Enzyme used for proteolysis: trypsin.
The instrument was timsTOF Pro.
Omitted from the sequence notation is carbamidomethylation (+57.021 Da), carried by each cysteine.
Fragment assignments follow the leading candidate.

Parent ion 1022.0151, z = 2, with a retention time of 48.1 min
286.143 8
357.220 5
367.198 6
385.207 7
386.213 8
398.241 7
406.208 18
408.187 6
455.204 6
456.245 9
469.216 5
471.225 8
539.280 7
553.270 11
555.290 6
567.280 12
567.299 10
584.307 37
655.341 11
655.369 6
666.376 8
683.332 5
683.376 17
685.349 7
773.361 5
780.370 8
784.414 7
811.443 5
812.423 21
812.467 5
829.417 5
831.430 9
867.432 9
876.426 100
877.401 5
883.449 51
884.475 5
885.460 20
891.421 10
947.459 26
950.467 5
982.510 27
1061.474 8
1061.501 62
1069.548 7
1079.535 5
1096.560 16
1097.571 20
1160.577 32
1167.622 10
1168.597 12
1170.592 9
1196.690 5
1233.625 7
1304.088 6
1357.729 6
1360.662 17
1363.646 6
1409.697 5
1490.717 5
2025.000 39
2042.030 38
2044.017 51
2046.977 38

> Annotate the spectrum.
| m/z | ion |
|---|---|
| 406.21 | y4 |
| 553.27 | y5 +F |
| 876.43 | y8 +PPE |
| 947.46 | y9 +A |
| 1061.50 | y10 +N |
| 1160.58 | y11 +V |
| 1360.66 | y13 +EA |
| 286.14 | b3 +GDL |
| 385.21 | b4 +V |
| 584.31 | b6 +QA |
| 683.38 | b7 +V |
| 812.42 | b8 +E |
| 883.45 | b9 +A |
| 982.51 | b10 +V |
| 1096.56 | b11 +N |
| 1167.62 | b12 +A |
| 367.20 | b4-H2O |
| 567.28 | b6-NH3 |
| 1079.54 | b11-NH3 |
| 784.41 | a8 |
| 398.24 | VQAV internal |
| 456.25 | DLVQ internal |
| 471.23 | PPEF internal |
| 1097.57 | b11 M+1 |

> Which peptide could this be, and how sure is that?
GDLVQAVEAVNAPPEFMAGK, probability 99%

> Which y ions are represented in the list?
y4, y5, y8, y9, y10, y11 and y13.